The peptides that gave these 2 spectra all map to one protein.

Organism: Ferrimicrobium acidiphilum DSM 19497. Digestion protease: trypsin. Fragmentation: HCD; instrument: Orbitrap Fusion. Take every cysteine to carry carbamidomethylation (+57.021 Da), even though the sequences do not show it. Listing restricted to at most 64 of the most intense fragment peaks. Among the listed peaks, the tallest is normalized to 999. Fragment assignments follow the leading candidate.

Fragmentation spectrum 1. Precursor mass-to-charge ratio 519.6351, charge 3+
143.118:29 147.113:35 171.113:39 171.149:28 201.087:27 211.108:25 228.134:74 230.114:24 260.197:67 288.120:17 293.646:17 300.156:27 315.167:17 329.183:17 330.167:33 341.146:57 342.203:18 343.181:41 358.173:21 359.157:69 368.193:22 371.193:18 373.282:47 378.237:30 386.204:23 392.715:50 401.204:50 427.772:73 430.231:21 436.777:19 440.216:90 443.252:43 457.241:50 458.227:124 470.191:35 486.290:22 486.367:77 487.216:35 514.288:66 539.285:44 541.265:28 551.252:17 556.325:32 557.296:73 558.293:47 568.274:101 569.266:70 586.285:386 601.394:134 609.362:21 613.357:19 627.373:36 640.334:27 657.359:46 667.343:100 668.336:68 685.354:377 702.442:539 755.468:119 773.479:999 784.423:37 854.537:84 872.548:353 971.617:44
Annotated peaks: 147.11: y1, 260.20: y2, 373.28: y3, 486.37: y4, 601.39: y5, 702.44: y6, 773.48: y7, 872.55: y8, 436.78: y8++, 971.62: y9, 228.13: b2, 315.17: b3, 386.20: b4, 457.24: b5, 586.29: b6, 685.35: b7, 784.42: b8, 755.47: y7-H2O, 378.24: y7-H2O++, 854.54: y8-H2O, 427.77: y8-H2O++, 613.36: y12-NH3++, 211.11: b2-NH3, 368.19: b4-H2O, 440.22: b5-NH3, 568.27: b6-H2O, 667.34: b7-H2O, 558.29: a6, 657.36: a7, 143.12: internal VA-CO, 171.11: internal VA, 201.09: internal AE, 230.11: internal SAA, 288.12: internal ATD, 300.16: internal AEV, 330.17: internal TDL, 342.20: internal DLL, 358.17: internal QSAA, 359.16: internal SAAE, 371.19: internal AAEV, 401.20: internal ATDL, 443.25: internal TDLL
Possible peptides:
#1 VQSAAEVVATDLLLK [high]

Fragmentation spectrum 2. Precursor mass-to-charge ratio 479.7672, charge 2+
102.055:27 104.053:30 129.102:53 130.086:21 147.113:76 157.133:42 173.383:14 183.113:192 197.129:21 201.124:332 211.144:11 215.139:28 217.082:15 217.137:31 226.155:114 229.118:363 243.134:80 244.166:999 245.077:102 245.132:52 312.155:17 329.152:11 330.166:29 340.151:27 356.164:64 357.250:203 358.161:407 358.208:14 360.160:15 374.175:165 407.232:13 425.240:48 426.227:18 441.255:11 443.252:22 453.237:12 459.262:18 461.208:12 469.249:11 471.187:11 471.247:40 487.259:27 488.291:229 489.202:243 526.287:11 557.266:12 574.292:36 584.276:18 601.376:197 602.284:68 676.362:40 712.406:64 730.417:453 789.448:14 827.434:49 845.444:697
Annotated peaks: 147.11: y1, 244.17: y2, 357.25: y3, 488.29: y4, 601.38: y5, 730.42: y6, 845.44: y7, 229.12: b2, 358.16: b3, 471.25: b4, 602.28: b5, 129.10: y1-H2O, 130.09: y1-NH3, 226.16: y2-H2O, 712.41: y6-H2O, 827.43: y7-H2O, 340.15: b3-H2O, 453.24: b4-H2O, 584.28: b5-H2O, 201.12: a2, 330.17: a3, 443.25: a4, 574.29: a5, 211.14: internal LP, 215.14: internal EI-CO, 217.08: internal DE-CO, 217.14: internal IM-CO, 243.13: internal EI, 245.08: internal DE, 245.13: internal IM, 356.16: internal EIM-H2O, 374.18: internal EIM, 487.26: internal EIML, 489.20: internal DEIM, 102.06: immonium E, 104.05: immonium M
Possible peptides:
#1 LDEIMLPK [high]

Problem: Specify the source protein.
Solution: Malyl-CoA lyase (mcl1, A0A0D8FWP4).

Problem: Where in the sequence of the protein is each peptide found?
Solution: LDEIMLPK (96-103), VQSAAEVVATDLLLK (104-118).

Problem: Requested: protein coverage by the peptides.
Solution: Sequence coverage is 7% (23 of 313 residues).